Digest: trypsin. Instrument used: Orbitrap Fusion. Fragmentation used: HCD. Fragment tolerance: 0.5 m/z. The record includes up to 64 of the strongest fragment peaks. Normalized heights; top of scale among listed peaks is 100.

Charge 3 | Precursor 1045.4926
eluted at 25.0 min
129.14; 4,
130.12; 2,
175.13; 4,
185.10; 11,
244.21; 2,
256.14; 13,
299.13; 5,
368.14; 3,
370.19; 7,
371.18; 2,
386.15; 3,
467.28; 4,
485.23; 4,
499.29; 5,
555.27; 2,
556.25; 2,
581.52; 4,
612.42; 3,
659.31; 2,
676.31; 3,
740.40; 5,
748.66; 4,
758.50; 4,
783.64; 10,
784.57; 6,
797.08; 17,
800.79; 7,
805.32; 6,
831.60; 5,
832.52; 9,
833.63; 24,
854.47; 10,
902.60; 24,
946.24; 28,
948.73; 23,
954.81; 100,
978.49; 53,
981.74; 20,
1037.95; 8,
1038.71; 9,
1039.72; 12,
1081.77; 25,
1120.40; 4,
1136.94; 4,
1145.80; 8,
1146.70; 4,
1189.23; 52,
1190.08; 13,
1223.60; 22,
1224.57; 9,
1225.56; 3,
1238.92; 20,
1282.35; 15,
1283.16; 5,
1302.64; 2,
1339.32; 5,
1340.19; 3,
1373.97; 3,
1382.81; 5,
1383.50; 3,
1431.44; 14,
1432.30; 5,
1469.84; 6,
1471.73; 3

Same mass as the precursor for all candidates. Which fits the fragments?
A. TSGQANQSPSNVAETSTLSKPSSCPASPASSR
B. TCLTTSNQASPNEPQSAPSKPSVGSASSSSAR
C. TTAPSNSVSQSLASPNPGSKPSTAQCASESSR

Result: C, TTAPSNSVSQSLASPNPGSKPSTAQCASESSR. The b and y ion matches total 4 for A, 1 for B and 23 for C.

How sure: very strong, 99%
Peak assignments: 954.81 y29^3+; 978.49 y30^3+; 1189.23 y24^2+; 946.24 y19^2+; 1081.77 y22^2+; 902.60 y18^2+; 1223.60 y12; 981.74 y20^2+; 1238.92 y25^2+; 797.08 y16^2+; 1282.35 y26^2+; 1431.44 y29^2+; 256.14 b3-H2O; 185.10 b2-H2O; 1224.57 y12 isotope; 1037.95 y21^2+; 1145.80 y23^2+; 370.19 y7^2+; 1382.81 y28^2+; 1339.32 y27^2+; 740.40 b8-H2O; 758.50 b8; 612.42 y12^2+; 676.31 y13^2+; 1471.73 b31-H2O^2+; 244.21 y2-H2O; 659.31 b7; 555.27 b6-NH3